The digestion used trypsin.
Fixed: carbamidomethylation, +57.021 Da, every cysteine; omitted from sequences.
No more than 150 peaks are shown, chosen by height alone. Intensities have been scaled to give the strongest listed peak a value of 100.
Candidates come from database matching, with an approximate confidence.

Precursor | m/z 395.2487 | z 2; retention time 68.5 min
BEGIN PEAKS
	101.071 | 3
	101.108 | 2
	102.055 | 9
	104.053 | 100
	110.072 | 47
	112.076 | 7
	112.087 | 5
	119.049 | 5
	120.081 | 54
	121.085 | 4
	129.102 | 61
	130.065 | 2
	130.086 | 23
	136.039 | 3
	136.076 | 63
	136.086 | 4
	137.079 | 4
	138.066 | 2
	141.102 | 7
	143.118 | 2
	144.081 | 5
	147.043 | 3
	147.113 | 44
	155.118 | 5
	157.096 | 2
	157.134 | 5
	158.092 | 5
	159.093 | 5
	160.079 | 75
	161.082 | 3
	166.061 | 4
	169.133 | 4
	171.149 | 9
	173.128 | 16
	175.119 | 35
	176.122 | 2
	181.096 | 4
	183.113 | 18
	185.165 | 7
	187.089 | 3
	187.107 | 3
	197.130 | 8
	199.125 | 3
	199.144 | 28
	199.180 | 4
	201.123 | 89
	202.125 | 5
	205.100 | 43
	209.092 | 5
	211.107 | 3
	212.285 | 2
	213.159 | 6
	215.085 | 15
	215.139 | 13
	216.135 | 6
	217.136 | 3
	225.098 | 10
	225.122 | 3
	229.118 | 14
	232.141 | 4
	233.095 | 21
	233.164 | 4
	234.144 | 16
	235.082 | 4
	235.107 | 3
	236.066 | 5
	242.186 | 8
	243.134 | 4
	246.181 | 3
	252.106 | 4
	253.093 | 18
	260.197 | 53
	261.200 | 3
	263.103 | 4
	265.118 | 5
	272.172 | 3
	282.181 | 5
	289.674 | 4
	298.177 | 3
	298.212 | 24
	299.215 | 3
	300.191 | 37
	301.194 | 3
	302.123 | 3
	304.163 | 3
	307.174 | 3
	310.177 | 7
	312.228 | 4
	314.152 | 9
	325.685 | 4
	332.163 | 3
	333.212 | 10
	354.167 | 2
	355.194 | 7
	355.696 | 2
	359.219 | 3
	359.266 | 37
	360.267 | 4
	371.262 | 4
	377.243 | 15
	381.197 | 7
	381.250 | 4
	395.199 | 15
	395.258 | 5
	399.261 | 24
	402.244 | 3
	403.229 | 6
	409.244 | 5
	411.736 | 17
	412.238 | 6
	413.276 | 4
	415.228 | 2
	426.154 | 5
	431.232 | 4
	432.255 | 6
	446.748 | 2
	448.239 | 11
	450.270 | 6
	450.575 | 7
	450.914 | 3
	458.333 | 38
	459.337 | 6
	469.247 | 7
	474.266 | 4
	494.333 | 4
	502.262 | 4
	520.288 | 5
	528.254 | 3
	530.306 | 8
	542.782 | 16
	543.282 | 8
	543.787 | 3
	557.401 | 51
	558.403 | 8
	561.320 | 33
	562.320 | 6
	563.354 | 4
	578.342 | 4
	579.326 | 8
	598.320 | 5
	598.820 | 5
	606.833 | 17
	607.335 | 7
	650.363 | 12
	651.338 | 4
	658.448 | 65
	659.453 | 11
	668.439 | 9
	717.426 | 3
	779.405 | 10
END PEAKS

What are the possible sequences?
MTVVVLK (near certain, 99%)

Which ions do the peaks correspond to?
101.108	K immonium
104.053	M immonium
129.102	y1-18
130.086	y1-17
147.113	y1
205.100	a2
215.085	b2-18
233.095	b2
242.186	y2-18
260.197	y2
261.200	y2 M+1
282.181	internal TVV-18
298.212	internal VVV
299.215	internal VVV M+1
300.191	internal TVV
301.194	internal TVV M+1
312.228	internal VVL
314.152	b3-18
332.163	b3
359.266	y3
360.267	y3 M+1
399.261	internal TVVV
431.232	b4
458.333	y4
459.337	y4 M+1
530.306	b5
557.401	y5
558.403	y5 M+1
658.448	y6
659.453	y6 M+1

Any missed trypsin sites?
It has none.

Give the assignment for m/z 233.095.
m/z 233.095 is b2: the first 2 residues (MT), charge 1+.

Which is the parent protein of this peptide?
Synaptotagmin-11 (Syt11, Q9R0N3), residues 307 to 313.

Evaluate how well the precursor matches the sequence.
The error is -0.2 ppm relative to the theoretical m/z of 395.2488.